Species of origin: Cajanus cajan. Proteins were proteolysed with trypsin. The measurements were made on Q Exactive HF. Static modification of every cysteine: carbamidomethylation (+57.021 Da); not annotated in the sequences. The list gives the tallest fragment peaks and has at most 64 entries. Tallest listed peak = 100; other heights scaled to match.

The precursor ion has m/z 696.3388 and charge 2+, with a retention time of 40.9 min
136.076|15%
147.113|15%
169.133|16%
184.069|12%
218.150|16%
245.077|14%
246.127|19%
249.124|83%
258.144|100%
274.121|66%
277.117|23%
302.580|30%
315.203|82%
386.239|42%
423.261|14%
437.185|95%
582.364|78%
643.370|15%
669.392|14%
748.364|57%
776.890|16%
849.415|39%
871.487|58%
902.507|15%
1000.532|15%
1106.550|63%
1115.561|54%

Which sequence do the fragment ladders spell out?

Neutral mass 1390.663 Da (precursor m/z 696.3388, 2+).

The y series is read from the C-terminus and starts from water plus a proton (19.018):
y1 147.113: +128.095 = K
y2 218.150: +71.037 = A
y3 315.203: +97.053 = P
y4 386.239: +71.036 = A
y6 582.364: +196.125 = a gap consistent with P + V
y7 669.392: +87.028 = S
y9 871.487: +202.095 = a gap consistent with A + M, or T + T
y10 1000.532: +129.045 = E
y11 1115.561: +115.029 = D
The gap from the last y ion to the whole peptide (MH+) is 276.11, which corresponds to a gap consistent with E + F

Combined: [gap 276.11]DE[gap 202.095]S[gap 196.125]APAK. These steps give only the mass of each gap.

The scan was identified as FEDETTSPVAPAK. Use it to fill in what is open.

- FE: calculated 276.111, observed 276.11
- TT: calculated 202.095, observed 202.095
- PV: calculated 196.121, observed 196.125
Whole peptide: calculated 1390.662 Da, measured 1390.663.

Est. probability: 99%
Identified fragments:
| m/z | ion |
|---|---|
| 147.11 | y1 |
| 218.15 | y2 |
| 315.20 | y3 |
| 386.24 | y4 |
| 582.36 | y6 |
| 669.39 | y7 |
| 871.49 | y9 |
| 1000.53 | y10 |
| 1115.56 | y11 |
| 277.12 | b2 |
| 249.12 | a2 |
| 245.08 | int ED |